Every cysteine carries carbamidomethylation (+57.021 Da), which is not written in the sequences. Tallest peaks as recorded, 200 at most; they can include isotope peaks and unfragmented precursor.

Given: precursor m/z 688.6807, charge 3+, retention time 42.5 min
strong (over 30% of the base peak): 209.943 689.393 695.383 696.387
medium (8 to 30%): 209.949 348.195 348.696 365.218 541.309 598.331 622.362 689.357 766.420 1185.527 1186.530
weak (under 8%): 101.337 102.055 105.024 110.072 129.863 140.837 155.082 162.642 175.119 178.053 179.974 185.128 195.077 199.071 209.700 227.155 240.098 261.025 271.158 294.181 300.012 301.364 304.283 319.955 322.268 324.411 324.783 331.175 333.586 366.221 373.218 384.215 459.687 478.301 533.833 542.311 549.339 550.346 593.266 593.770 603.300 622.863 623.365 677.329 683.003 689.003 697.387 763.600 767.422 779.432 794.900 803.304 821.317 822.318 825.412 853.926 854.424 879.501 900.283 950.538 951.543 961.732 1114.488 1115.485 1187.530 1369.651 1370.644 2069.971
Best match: GSSETETEPPVALAPGPAPTR
Chance of being right: 90%
Mods: none
Chemical formula: C88H142N24O33
Monoisotopic mass: 2063.0171 Da
Precursor mass error: +1.5 ppm
Protein: Steroid hormone receptor ERR1 (ESRRA, P11474)
Protein positions: 25-45
Species: Homo sapiens
Residues the ladder does not order: G1-E8, P9-V11, P17-A18, P19-T20
Fragment annotation:
y1	175.119
y3	373.218
y5	541.309
y5++	271.158
y6	598.331
y7	695.383
y7++	348.195
y8	766.420
y9	879.501
y10	950.538
y13++	622.362
b8	821.317
b11	1114.488
b12	1185.527
b14	1369.651
b8-H2O	803.304
precursor-NH3+++	683.003
internal PG	155.082
internal AL	185.128
internal PPV	294.181
internal PPVA	365.218
internal PPVAL	478.301
internal PPVALA	549.339
imm. E	102.055
y7++ M+1	348.696
internal PPVA M+1	366.221
y5 M+1	542.311
internal PPVALA M+1	550.346
y13++ M+1	622.863
y13++ M+2	623.365
y7 M+1	696.387
y7 M+2	697.387
y8 M+1	767.422
b8 M+1	822.318
y10 M+1	951.543
b11 M+1	1115.485
b12 M+1	1186.530
b12 M+2	1187.530
b14 M+1	1370.644

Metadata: The sample originates from Homo sapiens. The sample: strain: U2OS; material: cells; extract: SUMO-modified peptides enriched; method: Q Exactive HF, fractionated; fraction: fraction 2. Proteolysis: trypsin. Fragmentation: HCD.